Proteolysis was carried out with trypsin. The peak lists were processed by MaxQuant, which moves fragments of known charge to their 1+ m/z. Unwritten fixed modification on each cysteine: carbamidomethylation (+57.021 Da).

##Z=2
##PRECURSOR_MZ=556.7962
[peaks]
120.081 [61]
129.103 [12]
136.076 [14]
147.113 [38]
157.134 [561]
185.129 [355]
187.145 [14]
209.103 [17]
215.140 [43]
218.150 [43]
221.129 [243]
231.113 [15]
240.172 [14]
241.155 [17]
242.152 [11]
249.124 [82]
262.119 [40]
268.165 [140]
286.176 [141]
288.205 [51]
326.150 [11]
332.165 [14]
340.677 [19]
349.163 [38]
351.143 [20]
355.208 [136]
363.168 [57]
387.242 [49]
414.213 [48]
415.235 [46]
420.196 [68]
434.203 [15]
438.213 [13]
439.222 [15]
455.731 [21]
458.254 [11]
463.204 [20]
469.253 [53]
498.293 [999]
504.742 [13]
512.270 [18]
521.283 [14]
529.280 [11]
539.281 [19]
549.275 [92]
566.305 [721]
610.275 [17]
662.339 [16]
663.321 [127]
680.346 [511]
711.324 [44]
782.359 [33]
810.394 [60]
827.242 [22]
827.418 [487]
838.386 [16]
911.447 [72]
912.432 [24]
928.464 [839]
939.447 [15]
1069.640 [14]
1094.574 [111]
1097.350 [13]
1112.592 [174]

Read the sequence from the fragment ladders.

The neutral mass is 1111.578 Da for the 2+ precursor at m/z 556.7962.

Take water plus a proton (19.018) as the start and read the y series from the C-terminus:
y1 147.113: +128.095 = K
y2 218.150: +71.037 = A
y3 355.208: +137.058 = H
y4 469.253: +114.045 = N
y5 566.305: +97.052 = P
y6 680.346: +114.041 = N
y7 827.418: +147.072 = F
y8 928.464: +101.046 = T
End of the y ladder to MH+: 184.12 = a gap consistent with A + L/I

b series, reading in from the N-terminus, initial value a proton (1.007):
b2 185.129: +184.122 = a gap consistent with A + L/I
b3 286.176: +101.047 = T

Partial sequence: [184.122 Da]TFNPNHAK.

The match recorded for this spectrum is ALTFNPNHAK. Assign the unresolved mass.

Gap 184.122 -> AL (184.121)
Calculated mass 1111.577 Da; observed 1111.578 Da.

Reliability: almost certain, 99%
Peak identities:
- imm(F), 120.081
- y1-H2O, 129.103
- y1, 147.113
- a2, 157.134
- b2, 185.129
- LT-CO internal, 187.145
- HA internal, 209.103
- LT internal, 215.140
- y2, 218.150
- TF-CO internal, 221.129
- TF-H2O internal, 231.113
- TF internal, 249.124
- FN internal, 262.119
- b3-H2O, 268.165
- b3, 286.176
- y6-NH3 2+, 332.165
- y6 2+, 340.677
- PNH internal, 349.163
- y3, 355.208
- TFN internal, 363.168
- y7 2+, 414.213
- b4-H2O, 415.235
- b8-H2O 2+, 439.222
- y8-H2O 2+, 455.731
- NPNH internal, 463.204
- y4, 469.253
- y9-H2O 2+, 512.270
- y9 2+, 521.283
- b5-H2O, 529.280
- y5-NH3, 549.275
- y5, 566.305
- y6-NH3, 663.321
- y6, 680.346
- y7-NH3, 810.394
- y7, 827.418
- y8-NH3, 911.447
- y8, 928.464
- p, 1112.592